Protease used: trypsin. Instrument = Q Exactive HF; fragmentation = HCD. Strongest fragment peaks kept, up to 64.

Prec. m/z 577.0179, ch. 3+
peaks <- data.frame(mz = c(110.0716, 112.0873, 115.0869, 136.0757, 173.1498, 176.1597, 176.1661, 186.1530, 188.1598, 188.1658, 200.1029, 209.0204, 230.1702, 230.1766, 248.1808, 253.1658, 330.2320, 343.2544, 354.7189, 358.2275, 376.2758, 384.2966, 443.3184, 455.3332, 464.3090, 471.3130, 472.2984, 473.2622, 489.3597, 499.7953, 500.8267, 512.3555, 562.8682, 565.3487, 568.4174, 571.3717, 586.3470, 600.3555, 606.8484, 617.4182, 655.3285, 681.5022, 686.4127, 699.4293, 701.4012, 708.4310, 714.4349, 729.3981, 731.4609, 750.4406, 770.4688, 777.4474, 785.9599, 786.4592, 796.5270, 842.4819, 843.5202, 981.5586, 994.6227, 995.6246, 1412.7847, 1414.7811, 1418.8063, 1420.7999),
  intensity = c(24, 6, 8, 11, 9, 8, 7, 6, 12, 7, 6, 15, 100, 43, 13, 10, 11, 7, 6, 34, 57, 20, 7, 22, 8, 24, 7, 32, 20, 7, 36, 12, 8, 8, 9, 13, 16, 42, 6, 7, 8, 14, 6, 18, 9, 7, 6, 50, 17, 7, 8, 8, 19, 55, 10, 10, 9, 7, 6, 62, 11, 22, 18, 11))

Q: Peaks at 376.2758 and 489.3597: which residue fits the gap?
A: The residue matching the gap of 113.0839 is leucine or isoleucine (L/I), residue mass 113.0841.

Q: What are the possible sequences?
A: (+229.16)-QLLFSDHAVLK(+229.16) [0.99]

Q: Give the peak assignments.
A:
376.2758 y1
489.3597 y2
796.5270 y5
499.7953 y7++
686.4127 y10++
358.2275 b1
471.3130 b2
731.4609 b4
981.5586 y7-NH3
714.4349 b4-NH3
443.3184 a2
110.0716 Imm-H
230.1702 cleaved tag

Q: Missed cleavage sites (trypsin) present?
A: Zero.

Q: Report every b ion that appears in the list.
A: b1, b2 and b4.

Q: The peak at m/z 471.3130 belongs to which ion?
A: At m/z 471.3130 the ion is b2, which denotes the first 2 residues (QL), charge 1+.